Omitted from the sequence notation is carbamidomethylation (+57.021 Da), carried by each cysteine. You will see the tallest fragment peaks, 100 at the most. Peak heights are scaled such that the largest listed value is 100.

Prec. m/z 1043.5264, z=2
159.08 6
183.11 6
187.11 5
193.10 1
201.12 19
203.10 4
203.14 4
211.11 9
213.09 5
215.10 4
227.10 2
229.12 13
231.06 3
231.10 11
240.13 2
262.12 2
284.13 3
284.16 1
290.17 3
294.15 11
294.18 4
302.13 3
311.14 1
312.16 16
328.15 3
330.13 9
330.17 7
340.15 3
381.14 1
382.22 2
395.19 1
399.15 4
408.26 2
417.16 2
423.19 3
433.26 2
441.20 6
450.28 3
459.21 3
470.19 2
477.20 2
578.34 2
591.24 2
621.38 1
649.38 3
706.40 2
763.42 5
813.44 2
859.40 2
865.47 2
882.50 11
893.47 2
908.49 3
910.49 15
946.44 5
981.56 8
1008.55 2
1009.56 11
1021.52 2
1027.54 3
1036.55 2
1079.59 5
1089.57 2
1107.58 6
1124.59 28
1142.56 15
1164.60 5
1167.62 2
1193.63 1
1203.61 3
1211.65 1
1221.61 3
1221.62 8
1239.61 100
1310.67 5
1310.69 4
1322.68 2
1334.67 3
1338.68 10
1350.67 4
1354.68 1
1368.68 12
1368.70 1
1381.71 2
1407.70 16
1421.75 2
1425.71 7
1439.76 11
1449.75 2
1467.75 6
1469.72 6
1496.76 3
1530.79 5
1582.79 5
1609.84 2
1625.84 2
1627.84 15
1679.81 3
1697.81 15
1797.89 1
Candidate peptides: {"EVTEPPVRQAGGFVDDVSAL": 0.99}
Modifications: none
Elemental formula: C91H144N24O32
Bonds covered: 16 of 19
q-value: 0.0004
Source protein: Electron transfer flavoprotein subunit beta (etfb-1, Q9TXI4)
Residues: 224-243
Species: Caenorhabditis elegans
Residues the ladder does not order: E1-V2, P6-V7, A19-L20
Peak annotations: 203.14 y2 | 290.17 y3 | 1334.67 y13 | 1530.79 y15 | 1627.84 y16 | 229.12 b2 | 330.17 b3 | 459.21 b4 | 908.49 b8 | 1036.55 b9 | 1107.58 b10 | 1164.60 b11 | 1221.62 b12 | 1368.70 b13 | 1467.75 b14 | 1582.79 b15 | 1697.81 b16 | 1609.84 y16-H2O | 211.11 b2-H2O | 312.16 b3-H2O | 441.20 b4-H2O | 1089.57 b10-H2O | 1203.61 b12-H2O | 1350.67 b13-H2O | 1449.75 b14-H2O | 1679.81 b16-H2O | 201.12 a2 | 1008.55 a9 | 1079.59 a10 | 1193.63 a12 | 1439.76 a14 | 262.12 internal GGF | 284.13 internal DVS-H2O | 294.18 internal PPV | 302.13 internal DVS | 328.15 internal TEP | 330.13 internal VDD | 417.16 internal DDVS | 450.28 internal PPVR | 477.20 internal FVDD | 578.34 internal PPVRQ | 649.38 internal PPVRQA

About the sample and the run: The biological material was derived from Caenorhabditis elegans. The sample: strain: syp-4::ha(ie29); gfp::cosa-1(meIs8); genotype: HA-tagged SYP-4, GFP-tagged COSA-1; material: meiotic nuclei from germline; time: young adult (48 hours after L1); medium: peptone-enriched nematode growth medium with E. coli OP50; treatment: bait: anti-HA antibody (SYP-4::HA); extract: anti-HA immunoprecipitation, in-gel digestion. The peptides come from proteins digested with chymotrypsin.